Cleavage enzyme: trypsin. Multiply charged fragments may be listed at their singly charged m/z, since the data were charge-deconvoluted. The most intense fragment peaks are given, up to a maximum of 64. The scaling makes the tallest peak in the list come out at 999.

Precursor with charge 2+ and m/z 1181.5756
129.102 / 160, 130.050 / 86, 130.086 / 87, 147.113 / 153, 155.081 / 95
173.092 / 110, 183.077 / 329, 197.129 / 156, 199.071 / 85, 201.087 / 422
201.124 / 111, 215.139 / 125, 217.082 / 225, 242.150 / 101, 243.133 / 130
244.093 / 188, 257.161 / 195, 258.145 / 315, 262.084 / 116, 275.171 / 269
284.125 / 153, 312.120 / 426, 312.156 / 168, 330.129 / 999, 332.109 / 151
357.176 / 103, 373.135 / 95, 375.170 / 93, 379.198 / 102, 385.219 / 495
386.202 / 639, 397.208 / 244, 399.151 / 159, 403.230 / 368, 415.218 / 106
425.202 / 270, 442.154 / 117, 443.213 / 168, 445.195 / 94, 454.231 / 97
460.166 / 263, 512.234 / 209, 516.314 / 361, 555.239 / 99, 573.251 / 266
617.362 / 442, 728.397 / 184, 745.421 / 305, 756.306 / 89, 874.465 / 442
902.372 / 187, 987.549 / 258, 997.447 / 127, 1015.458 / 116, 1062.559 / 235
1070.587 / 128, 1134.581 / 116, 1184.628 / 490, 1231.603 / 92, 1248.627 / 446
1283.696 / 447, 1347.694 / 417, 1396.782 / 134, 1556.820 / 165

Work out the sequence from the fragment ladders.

Neutral precursor mass: 2361.137 Da, from m/z 1181.5756 at charge 2+.

Reading the y ions from the C-terminus, with water plus a proton (19.018) as the start:
y1 147.113: +128.095 = K
y2 275.171: +128.058 = Q
y3 403.230: +128.059 = Q
y4 516.314: +113.084 = L/I
y5 617.362: +101.048 = T
y6 745.421: +128.059 = Q
y7 874.465: +129.044 = E
y8 987.549: +113.084 = L/I
y9 1134.581: +147.032 = M(+15.99)
y10 1248.627: +114.046 = N
y11 1347.694: +99.067 = V
The last y ion falls 1014.45 short of MH+, which corresponds to a stretch of undetermined residues

b fragments, read from the N-terminus, starting with one proton (1.007):
b2 201.087: +200.080 = a gap that could be A + E
b3 330.129: +129.042 = E
b4 443.213: +113.084 = L/I
b? 902.372: +459.159 = a stretch of undetermined residues
b? 1015.458: +113.086 = L/I

What the steps support is [200.080 Da]EL[459.159 Da]LVNM(ox)LEQTLQQK; they leave the rest open. Each L may be isoleucine.

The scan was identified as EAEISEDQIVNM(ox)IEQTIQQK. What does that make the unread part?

The gap of 200.080 is EA, calculated 200.080.
The gap of 459.159 is SEDQ, calculated 459.160.
Calculated mass 2361.137 Da; observed 2361.137 Da.

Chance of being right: 99%
What each peak is: y1-H2O+ 129.102 | y1-NH3+ 130.086 | y1+ 147.113 | a2+ 173.092 | b2-H2O+ 183.077 | internal-TI-H2O 197.129 | internal-SE-H2O 199.071 | b2+ 201.087 | internal-IS 201.124 | internal-TI 215.139 | internal-SE 217.082 | internal-QI 242.150 | internal-EI 243.133 | internal-DQ 244.093 | y2-H2O+ 257.161 | y2-NH3+ 258.145 | internal-NM(ox) 262.084 | y2+ 275.171 | b3-H2O+ 312.120 | b3+ 330.129 | internal-SED 332.109 | internal-DQI 357.176 | internal-EDQ 373.135 | internal-NM(ox)I 375.170 | y3-H2O+ 385.219 | y3-NH3+ 386.202 | y3+ 403.230 | a4+ 415.218 | b4-H2O+ 425.202 | b4+ 443.213 | internal-ISED 445.195 | internal-SEDQ 460.166 | b5-H2O+ 512.234 | y4+ 516.314 | y5+ 617.362 | y6-NH3+ 728.397 | y6+ 745.421 | b7-H2O+ 756.306 | y7+ 874.465 | b8+ 902.372 | y8+ 987.549 | b9-H2O+ 997.447 | b9+ 1015.458 | y9-CH4SO+ 1070.587 | y9+ 1134.581 | y10-CH4SO+ 1184.628 | y10-NH3+ 1231.603 | y10+ 1248.627 | y11-CH4SO+ 1283.696 | y11+ 1347.694 | y12-CH4SO+ 1396.782